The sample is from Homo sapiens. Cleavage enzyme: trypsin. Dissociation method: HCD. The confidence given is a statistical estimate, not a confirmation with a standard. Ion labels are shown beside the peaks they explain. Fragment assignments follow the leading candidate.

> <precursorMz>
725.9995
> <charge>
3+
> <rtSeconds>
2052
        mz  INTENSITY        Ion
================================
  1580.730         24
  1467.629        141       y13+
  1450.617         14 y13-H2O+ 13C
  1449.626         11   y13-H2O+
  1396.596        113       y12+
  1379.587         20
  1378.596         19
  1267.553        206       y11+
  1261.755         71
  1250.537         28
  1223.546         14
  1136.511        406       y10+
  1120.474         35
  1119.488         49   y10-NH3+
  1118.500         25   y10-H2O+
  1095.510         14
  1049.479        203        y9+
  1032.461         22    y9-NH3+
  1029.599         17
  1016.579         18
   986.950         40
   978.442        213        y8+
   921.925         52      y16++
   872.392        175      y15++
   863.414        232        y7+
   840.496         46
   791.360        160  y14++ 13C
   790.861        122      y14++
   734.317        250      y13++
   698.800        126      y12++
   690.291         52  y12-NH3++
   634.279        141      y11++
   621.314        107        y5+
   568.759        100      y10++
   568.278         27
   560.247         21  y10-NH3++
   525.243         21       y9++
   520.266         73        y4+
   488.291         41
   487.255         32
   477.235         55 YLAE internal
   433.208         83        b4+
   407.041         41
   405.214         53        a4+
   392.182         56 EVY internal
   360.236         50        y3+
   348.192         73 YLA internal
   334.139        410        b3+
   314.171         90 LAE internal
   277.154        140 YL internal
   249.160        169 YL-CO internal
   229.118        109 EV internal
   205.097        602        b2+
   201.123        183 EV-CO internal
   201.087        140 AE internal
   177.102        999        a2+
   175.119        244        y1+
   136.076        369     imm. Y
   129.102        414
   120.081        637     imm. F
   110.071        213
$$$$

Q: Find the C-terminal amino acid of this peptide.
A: Arginine (R)

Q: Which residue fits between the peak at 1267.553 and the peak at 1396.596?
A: Observed difference: 129.043. Matching residue: glutamate (E). Residue mass: 129.043.

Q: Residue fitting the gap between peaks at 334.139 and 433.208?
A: Measured gap 99.069 versus residue mass 99.068: a match to valine (V).

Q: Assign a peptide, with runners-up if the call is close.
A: GFEVYLAEMSADNQTC(cam)GKR
Reliability: 0.99
Other candidates: none